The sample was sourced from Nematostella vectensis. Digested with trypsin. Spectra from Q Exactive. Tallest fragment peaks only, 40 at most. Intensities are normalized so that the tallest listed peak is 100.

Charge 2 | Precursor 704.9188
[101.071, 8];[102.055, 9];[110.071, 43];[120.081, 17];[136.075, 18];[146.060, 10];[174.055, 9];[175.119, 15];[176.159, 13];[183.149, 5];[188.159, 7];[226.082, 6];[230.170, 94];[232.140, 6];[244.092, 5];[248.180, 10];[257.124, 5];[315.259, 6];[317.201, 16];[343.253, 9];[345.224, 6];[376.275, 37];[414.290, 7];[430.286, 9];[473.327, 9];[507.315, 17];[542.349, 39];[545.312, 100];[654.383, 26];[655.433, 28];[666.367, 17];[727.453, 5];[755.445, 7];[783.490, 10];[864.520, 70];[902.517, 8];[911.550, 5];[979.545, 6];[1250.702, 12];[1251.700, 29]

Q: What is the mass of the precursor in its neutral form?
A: Take the m/z, subtract 1.00728, multiply what remains by 2, and you get 1407.823 Da.

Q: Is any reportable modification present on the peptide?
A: Yes. Present: a TMT 6/10/11-plex tag on the N-terminus and a TMT 6/10/11-plex tag on K8.

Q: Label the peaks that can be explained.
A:
| m/z | ion |
|---|---|
| 120.081 | Imm-F |
| 230.170 | tag ion |
| 317.201 | b1 |
| 376.275 | y1 |
| 430.286 | b2 |
| 507.315 | y2 |
| 545.312 | b3 |
| 654.383 | y3 |
| 727.453 | a5 |
| 755.445 | b5 |
| 864.520 | y5 |
| 902.517 | b6 |
| 979.545 | y6 |

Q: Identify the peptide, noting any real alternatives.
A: [TMT6plex]-SLDPIFMK[TMT6plex] (confident)

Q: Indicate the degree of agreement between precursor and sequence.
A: With a calculated m/z of 704.9174, the error comes to +2.1 ppm.

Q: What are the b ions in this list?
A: b1, b2, b3, b5 and b6.

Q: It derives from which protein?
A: Beta-galactosidase (NEMVEDRAFT_v1g106556, A7S6L9), residues 157 to 164.